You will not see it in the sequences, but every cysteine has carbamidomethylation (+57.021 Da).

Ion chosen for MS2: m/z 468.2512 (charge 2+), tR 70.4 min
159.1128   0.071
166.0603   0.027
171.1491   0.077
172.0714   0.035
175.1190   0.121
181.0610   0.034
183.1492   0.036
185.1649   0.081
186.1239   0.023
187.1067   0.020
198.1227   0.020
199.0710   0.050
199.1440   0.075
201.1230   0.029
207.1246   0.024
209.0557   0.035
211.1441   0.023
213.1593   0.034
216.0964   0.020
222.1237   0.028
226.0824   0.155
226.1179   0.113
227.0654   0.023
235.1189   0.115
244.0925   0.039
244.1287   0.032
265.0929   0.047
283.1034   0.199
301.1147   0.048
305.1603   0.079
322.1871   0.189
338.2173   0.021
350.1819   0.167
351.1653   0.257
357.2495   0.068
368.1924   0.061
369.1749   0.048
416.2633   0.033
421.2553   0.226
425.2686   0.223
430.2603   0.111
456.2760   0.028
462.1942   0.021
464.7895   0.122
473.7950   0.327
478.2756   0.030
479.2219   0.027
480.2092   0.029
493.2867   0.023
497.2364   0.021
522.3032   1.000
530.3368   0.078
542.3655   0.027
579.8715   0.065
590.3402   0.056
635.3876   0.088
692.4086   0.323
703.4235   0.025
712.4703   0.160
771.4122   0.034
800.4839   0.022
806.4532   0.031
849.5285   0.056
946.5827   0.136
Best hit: ENGITVFR
Confidence: 0.99
Modified residues: none
Formula: C41H66N12O13
Monoisotopic mass: 934.4872 Da
Mass error: +0.7 ppm
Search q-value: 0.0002
Species: Aquifex aeolicus
Precursor neutral mass: 934.488 Da
Cleavage: one end was not made by the enzyme
Order taken from the database: none
Ion assignments:
m/z 172.07: internal NG
m/z 175.12: y1
m/z 201.12: internal TV
m/z 216.10: a2
m/z 226.08: b2-H2O
m/z 227.07: b2-NH3
m/z 244.09: b2
m/z 283.10: b3-H2O
m/z 301.11: b3
m/z 305.16: y2-NH3
m/z 322.19: y2
m/z 421.26: y3
m/z 497.24: b5-H2O
m/z 522.30: y4
m/z 635.39: y5
m/z 692.41: y6
m/z 806.45: y7

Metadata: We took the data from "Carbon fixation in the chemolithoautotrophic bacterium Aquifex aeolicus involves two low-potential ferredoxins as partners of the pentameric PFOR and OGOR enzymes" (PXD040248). The sample is from Aquifex aeolicus. Cleavage enzyme: trypsin. The mass spectrometer used was Q Exactive, with HCD as the fragmentation method.